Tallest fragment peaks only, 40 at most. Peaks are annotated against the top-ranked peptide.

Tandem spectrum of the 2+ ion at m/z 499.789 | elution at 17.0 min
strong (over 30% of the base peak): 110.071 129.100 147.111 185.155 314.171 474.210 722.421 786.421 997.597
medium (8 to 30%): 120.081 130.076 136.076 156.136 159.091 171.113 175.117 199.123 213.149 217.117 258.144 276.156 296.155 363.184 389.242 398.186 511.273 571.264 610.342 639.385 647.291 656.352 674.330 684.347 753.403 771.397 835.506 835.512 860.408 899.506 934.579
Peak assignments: 110.071 -> immonium H, 147.111 -> y1, 258.144 -> y2-H2O, 276.156 -> y2, 389.242 -> y3, 398.186 -> int(LM[+15.9949]H), 511.273 -> int(LM[+15.9949]HI), 610.342 -> b5, 639.385 -> y5, 722.421 -> y6-CH4SO, 786.421 -> y6, 835.506 -> y7-CH4SO, 899.506 -> y7
Candidate sequences:
  VLM[+15.9949]HIIEK (0.99)
Calculated monoisotopic mass: 997.5630 Da | Share of listed intensity explained: 34% | Bond coverage: 6 of 7 | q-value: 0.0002 | Neutral mass: 997.563 Da | Specificity: one end was not made by the enzyme | Stretches of unproven order: H4-I5

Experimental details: Protein cleavage by trypsin.